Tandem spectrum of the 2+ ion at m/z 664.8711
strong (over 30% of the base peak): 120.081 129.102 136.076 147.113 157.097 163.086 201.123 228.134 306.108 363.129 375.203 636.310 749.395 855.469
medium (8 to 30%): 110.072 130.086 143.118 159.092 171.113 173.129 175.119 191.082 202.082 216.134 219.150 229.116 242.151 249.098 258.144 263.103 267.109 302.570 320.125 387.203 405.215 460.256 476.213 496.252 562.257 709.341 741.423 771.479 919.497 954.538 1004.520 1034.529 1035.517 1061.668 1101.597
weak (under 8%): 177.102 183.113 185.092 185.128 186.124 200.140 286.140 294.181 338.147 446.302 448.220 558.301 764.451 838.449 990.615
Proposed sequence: [Carbamyl]-LAFVNSAHSLVK, probability 0.85
Chemical formula: C60H97N17O17
Mass error: +2.1 ppm
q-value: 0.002
Protein: GH18 domain-containing protein (GEV33_010561, A0A8J6HD61)
Position in protein: 125-136
Taxon: Tenebrio molitor
Measured neutral mass: 1327.728 Da
Assigned peaks:
y1 +K 147.11
y4 +SLV 446.30
y7 +SAH 741.42
y8 +N 855.47
y9 +V 954.54
y10 +F 1101.60
b1 +[Carbamyl]-L 157.10
b2 +A 228.13
b3 +F 375.20
y1-NH3 130.09
y8-NH3 838.45
a1 129.10
a2 200.14
int(FVNS) 448.22
immonium H 110.07
immonium F 120.08

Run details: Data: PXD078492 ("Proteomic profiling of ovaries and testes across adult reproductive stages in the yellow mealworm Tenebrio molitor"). Sample source (organism): Tenebrio molitor. The proteins underwent trypsin digestion. Fragmentation: HCD; instrument: Q Exactive HF.